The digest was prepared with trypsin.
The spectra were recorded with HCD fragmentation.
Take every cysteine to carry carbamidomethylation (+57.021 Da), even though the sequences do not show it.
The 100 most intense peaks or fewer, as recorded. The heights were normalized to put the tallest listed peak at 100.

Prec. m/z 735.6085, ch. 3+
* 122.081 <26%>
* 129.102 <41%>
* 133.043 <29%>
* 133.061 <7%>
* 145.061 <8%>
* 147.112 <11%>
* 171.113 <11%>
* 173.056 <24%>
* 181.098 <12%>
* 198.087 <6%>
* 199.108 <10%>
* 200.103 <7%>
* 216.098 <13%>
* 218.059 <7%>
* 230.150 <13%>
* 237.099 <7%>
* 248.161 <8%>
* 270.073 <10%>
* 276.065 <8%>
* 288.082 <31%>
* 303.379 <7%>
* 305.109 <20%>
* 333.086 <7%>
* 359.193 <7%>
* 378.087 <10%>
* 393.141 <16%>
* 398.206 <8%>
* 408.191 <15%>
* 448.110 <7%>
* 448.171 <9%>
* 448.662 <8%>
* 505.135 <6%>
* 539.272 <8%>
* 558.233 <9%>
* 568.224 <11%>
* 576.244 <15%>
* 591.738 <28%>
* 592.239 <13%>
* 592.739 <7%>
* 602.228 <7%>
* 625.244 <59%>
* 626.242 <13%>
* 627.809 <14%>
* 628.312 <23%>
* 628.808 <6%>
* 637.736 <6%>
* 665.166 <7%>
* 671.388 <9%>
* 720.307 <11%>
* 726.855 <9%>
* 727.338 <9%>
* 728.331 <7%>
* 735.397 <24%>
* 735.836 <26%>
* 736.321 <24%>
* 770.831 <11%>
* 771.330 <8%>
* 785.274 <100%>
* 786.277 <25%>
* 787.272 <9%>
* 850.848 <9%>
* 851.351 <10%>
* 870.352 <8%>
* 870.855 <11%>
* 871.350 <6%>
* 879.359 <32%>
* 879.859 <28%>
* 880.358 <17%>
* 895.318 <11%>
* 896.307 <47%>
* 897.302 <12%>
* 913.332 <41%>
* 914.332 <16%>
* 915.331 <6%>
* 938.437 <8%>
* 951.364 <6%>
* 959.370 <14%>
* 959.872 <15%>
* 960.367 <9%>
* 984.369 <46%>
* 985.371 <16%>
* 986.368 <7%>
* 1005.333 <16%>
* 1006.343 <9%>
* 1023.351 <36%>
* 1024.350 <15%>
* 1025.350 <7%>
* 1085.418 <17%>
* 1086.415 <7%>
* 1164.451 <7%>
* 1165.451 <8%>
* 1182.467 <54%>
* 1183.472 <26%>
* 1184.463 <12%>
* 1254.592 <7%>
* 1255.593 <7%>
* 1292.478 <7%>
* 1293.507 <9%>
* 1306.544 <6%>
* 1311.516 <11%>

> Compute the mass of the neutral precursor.
2203.804 Da, obtained as 3 × (m/z − 1.00728).

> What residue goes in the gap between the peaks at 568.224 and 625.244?
Observed 57.020, residue mass 57.021, matched to glycine (G).

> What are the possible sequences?
1. DGDCGCTKEPTAQCGCCTK, 99%

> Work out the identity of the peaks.
mz,ion
129.102,y1-18
133.043,Imm-C(cam)
145.061,a2
147.112,y1
171.113,internal PT-28
173.056,b2
181.098,internal PT-18
199.108,internal PT
200.103,internal AQ
218.059,internal CG
230.150,y2-18
248.161,y2
270.073,b3-18
276.065,internal DC
288.082,b3
333.086,internal GDC
359.193,internal TKE
378.087,internal CGC
393.141,y6^2
398.206,internal PTAQ
408.191,y3
448.110,b4
505.135,b5
558.233,internal PTAQC
568.224,y4
591.738,y10^2
592.239,y10^2+i
592.739,y10^2+2i
602.228,b11-18^2
625.244,y5
665.166,b6
720.307,y12^2
770.831,y13^2
771.330,y13^2+i
785.274,y6
786.277,y6+i
850.848,y14^2
851.351,y14^2+i
870.352,y15-18^2
870.855,y15-18^2+i
871.350,y15-18^2+2i
879.359,y15^2
879.859,y15^2+i
880.358,y15^2+2i
895.318,y7-18
896.307,y7-17
897.302,y7-17+i
913.332,y7
914.332,y7+i
915.331,y7+2i
959.370,y16^2
959.872,y16^2+i
960.367,y16^2+2i
984.369,y8
985.371,y8+i
986.368,y8+2i
1005.333,b9-18
1006.343,b9-18+i
1023.351,b9
1024.350,b9+i
1025.350,b9+2i
1085.418,y9
1086.415,y9+i
1164.451,y10-18
1165.451,y10-17
1182.467,y10
1183.472,y10+i
1292.478,b12
1293.507,y11-18
1311.516,y11

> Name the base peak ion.
m/z 785.274: y6, the last 6 residues (CGCCTK), charge 1+.

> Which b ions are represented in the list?
b2, b3, b4, b5, b6, b9 and b12.

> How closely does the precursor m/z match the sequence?
Since the calculated m/z is 735.6093, the error works out to -1.1 ppm.

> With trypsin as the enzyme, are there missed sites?
1 skipped, after K8.